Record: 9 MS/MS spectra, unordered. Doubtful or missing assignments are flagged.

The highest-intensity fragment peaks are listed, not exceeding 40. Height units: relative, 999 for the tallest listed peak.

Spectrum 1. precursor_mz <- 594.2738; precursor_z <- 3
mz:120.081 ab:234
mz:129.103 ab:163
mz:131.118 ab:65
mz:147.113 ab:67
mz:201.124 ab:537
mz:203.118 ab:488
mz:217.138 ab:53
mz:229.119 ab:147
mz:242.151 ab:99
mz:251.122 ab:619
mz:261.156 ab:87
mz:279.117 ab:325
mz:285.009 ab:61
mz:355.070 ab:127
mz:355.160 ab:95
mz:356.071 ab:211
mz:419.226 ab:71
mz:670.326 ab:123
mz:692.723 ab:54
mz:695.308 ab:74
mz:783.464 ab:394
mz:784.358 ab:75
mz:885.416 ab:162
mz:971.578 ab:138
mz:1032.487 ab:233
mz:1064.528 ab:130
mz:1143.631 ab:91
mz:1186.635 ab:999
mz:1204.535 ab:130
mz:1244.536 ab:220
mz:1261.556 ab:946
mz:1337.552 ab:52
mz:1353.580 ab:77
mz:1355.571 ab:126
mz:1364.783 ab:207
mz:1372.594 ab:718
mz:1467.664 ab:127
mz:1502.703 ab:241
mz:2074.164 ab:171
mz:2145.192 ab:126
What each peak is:
y1 147.113
y3 261.156
y5 419.226
y7 670.326
y9 885.416
y10 1032.487
y12 1204.535
y13 1261.556
y14²⁺ 695.308
y15 1502.703
b2 279.117
y1-H2O 129.103
y13-NH3 1244.536
y14-NH3 1372.594
a2 251.122
int(LQ) 242.151
imm(F) 120.081
Top hit: FMLQGGDFTNHNGTGGK [99%]
Mods: none; Precursor mass error: -0.2 ppm; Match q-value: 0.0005; Peptide ends: one end was not made by the enzyme

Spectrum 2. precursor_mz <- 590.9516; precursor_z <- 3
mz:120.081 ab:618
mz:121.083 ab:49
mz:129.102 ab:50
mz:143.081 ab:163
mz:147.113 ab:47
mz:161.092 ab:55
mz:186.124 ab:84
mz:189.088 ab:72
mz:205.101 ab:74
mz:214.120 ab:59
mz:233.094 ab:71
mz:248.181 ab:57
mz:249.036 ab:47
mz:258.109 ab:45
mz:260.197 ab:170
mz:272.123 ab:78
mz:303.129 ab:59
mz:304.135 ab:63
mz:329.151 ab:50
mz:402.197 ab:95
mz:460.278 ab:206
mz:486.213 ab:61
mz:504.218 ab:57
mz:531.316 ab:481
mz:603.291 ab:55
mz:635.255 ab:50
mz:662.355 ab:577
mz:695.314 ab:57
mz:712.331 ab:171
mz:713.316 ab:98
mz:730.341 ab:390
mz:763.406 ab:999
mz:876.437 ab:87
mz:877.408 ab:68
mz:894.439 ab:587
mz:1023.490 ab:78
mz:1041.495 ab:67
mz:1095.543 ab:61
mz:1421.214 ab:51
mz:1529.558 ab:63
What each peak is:
y1 147.113
y2 260.197
y4 460.278
y5 531.316
y6 662.355
y7 763.406
y8 894.439
y9 1041.495
b2 189.088
b3 303.129
b4 402.197
b7 730.341
b8 877.408
y1-H2O 129.102
y8-H2O 876.437
y9-H2O 1023.490
y10-NH3 1095.543
b7-H2O 712.331
b7-NH3 713.316
a2 161.092
int(AA) 143.081
int(NV-CO) 186.124
int(MT-CO) 205.101
int(NV) 214.120
int(MT) 233.094
int(EQ) 258.109
int(AAE) 272.123
int(TMA) 304.135
imm(F) 120.081
imm(F)+i 121.083
Top hit: STNVEQAFMTMAAEIK [99%]
Mods: none; Precursor mass error: +0.1 ppm; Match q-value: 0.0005; Peptide ends: one end was not made by the enzyme

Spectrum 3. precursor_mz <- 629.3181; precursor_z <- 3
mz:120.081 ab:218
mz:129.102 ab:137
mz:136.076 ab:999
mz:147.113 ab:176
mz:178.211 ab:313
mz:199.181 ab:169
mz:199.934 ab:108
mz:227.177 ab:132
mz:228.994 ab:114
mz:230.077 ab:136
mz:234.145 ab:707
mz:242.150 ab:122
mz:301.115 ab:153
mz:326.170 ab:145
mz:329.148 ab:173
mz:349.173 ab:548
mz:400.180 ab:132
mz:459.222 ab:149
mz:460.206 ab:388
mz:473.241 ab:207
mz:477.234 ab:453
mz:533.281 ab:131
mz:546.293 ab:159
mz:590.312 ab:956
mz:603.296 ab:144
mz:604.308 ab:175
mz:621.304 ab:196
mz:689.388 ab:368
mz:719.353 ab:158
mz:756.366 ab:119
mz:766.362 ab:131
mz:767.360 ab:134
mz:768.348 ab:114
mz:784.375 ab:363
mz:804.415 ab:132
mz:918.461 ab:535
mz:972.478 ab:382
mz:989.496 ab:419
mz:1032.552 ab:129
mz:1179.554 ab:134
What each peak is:
y1 147.113
y2 234.145
y3 349.173
y4 477.234
y5 590.312
y6 689.388
y7 804.415
y8 918.461
y9 989.496
b2 242.150
b5 621.304
b6 784.375
y1-H2O 129.102
y4-H2O 459.222
y4-NH3 460.206
y9-NH3 972.478
b3-NH3 326.170
b4-NH3 473.241
b5-H2O 603.296
b6-H2O 766.362
b10-H2O 1179.554
int(ND) 230.077
int(AND) 301.115
int(NDV) 329.148
imm(F) 120.081
imm(Y) 136.076
Top hit: QLTFMYLANDVIQN(deam)SK [99%]
Mods: deamidation on N14; Precursor mass error: +1.8 ppm; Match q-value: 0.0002

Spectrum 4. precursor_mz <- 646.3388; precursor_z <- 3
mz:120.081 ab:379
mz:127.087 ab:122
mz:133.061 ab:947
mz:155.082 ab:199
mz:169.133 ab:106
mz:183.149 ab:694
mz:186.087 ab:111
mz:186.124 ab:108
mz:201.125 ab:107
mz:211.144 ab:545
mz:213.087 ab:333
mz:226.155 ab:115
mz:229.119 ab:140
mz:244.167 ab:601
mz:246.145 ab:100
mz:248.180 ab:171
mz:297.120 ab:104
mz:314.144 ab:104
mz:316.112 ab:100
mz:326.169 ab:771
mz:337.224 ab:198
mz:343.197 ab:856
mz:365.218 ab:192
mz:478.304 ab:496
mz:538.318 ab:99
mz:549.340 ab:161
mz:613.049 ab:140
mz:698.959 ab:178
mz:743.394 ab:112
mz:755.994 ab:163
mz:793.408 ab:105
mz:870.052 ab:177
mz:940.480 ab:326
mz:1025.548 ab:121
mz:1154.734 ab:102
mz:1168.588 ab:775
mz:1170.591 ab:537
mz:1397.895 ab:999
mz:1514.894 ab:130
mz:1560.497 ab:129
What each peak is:
y1 133.061
y2 246.145
y3 343.197
b2 155.082
b4 365.218
b5 478.304
b6 549.340
b8 793.408
b9 940.480
b11 1168.588
y2-NH3 229.119
y3-NH3 326.169
a2 127.087
a4 337.224
int(PI-CO) 183.149
int(QG) 186.087
int(PI) 211.144
int(QGQ) 314.144
int(AED) 316.112
imm(F) 120.081
Top hit: GPPILAEDFLDIQGQPIN [99%]
Mods: none; Precursor mass error: +0.2 ppm; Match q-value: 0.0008; Peptide ends: one end was not made by the enzyme

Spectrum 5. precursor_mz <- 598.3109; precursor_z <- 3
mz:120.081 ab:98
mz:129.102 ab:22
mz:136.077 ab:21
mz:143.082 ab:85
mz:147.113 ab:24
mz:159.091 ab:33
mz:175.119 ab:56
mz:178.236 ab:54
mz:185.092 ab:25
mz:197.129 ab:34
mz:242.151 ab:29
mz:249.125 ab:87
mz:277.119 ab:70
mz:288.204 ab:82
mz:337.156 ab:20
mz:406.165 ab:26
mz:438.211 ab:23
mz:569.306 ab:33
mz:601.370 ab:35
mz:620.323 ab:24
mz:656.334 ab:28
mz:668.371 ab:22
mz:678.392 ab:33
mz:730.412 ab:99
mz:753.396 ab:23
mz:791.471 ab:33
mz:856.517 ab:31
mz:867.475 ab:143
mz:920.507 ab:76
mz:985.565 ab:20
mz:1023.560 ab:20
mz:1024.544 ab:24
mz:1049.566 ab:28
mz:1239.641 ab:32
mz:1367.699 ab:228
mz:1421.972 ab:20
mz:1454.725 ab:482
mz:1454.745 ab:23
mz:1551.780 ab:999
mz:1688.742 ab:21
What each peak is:
y1 175.119
y2 288.204
y5 601.370
y6 730.412
y7 867.475
y9 1023.560
y11 1239.641
y11²⁺ 620.323
y13 1367.699
y14 1454.725
y15 1551.780
b2 143.082
b3 242.151
int(PS) 185.092
int(VP) 197.129
Top hit: AAVPSGAS(fo)TGVHEALELR [85%]; else AAVPSGAST(fo)GVHEALELR [5%]
Localization is not certain.
Mods: formylation on S8; Precursor mass error: -0.4 ppm; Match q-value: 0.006

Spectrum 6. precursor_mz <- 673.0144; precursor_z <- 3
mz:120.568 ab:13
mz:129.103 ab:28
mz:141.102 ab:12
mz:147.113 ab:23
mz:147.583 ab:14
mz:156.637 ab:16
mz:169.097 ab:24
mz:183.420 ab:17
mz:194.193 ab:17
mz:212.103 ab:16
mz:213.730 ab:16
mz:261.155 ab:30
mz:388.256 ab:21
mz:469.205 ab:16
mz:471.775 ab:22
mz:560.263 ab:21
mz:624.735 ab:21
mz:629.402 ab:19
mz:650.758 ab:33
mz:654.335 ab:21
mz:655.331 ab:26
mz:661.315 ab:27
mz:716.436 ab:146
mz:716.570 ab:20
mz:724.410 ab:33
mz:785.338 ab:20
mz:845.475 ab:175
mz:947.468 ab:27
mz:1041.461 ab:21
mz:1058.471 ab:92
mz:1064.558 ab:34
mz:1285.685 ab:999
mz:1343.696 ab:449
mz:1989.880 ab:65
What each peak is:
y1 147.113
y3 388.256
y6 629.402
y7 716.436
y8 845.475
b5 560.263
b6 661.315
b10 1058.471
y1-H2O 129.103
b10-NH3 1041.461
Top hit: KDTQSTPNEGIESGAILQK at M+1 [90%]
Mods: none; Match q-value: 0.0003; Source protein: RNA exonuclease 1 homolog (LOC113499688, A0A7E5W732); Location: 33-51; Organism: Trichoplusia ni

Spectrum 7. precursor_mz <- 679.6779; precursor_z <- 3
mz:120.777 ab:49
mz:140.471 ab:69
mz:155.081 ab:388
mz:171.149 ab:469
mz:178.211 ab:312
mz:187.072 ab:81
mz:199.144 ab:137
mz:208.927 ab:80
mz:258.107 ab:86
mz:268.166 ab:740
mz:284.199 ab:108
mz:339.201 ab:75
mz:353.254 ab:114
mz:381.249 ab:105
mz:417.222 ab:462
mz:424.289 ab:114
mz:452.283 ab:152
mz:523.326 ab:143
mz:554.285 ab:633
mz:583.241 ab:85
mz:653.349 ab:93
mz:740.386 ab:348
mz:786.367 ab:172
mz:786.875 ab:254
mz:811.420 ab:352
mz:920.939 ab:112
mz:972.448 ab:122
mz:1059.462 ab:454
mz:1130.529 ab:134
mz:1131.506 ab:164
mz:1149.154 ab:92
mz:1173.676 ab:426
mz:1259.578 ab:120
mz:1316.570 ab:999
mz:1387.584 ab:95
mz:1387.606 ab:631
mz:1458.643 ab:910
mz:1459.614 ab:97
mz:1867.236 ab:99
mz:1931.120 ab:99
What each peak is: -
Top hit: no peptide assigned

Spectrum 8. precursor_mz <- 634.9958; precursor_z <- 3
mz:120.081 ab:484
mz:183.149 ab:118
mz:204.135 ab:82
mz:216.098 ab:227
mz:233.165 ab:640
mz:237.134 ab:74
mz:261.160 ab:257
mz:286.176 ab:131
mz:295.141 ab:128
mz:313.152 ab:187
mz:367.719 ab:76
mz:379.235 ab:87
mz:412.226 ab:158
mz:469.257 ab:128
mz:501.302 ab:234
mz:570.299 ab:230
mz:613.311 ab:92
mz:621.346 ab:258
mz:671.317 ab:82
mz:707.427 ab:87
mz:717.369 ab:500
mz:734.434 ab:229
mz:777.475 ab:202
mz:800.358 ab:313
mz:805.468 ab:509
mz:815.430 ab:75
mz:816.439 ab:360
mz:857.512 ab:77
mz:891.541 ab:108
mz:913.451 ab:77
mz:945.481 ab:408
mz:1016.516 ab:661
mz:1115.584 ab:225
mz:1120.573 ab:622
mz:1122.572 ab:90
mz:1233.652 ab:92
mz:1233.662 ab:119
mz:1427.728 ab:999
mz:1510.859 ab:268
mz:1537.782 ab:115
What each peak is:
y2 204.135
y5 469.257
y6 570.299
y7 717.369
y8 816.439
y9 945.481
y10 1016.516
y11 1115.584
y14 1427.728
b2 261.160
y15-H2O 1537.782
a2 233.165
int(SQ) 216.098
int(SQP-H2O) 295.141
int(SQP) 313.152
imm(F) 120.081
Top hit: FLSQPSQVAEVFTGHAGK [75%]

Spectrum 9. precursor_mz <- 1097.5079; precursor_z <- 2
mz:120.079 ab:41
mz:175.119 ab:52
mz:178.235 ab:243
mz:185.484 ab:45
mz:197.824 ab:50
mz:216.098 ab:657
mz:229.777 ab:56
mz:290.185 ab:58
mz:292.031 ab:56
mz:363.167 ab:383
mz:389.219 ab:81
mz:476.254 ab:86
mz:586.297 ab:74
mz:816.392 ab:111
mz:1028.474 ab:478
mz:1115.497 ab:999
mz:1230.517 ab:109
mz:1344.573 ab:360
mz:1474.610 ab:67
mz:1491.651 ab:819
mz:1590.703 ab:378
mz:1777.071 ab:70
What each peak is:
y1 175.119
y4 586.297
y6 816.392
y8 1028.474
y9 1115.497
y10 1230.517
y11 1344.573
y12 1491.651
y13 1590.703
b2 216.098
b3 363.167
b4 476.254
y12-NH3 1474.610
int(QFL) 389.219
imm(F) 120.079
Top hit: SQFLQVFNN(deam)SPDETTFYR [95%]; else SQFLQVFN(deam)NSPDETTFYR [5%]
Localization is not certain.
Mods: deamidation on N9; Precursor mass error: -0.1 ppm; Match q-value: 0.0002

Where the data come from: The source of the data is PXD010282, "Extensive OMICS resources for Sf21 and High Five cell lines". Organisms in this study: Spodoptera frugiperda and Trichoplusia ni. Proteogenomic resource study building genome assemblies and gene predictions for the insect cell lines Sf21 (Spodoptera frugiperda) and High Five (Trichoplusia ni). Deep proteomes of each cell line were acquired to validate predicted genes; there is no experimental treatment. Proteins were subjected to digestion with trypsin. Fragment m/z values are singly charged equivalents where a charge could be assigned, and as recorded otherwise.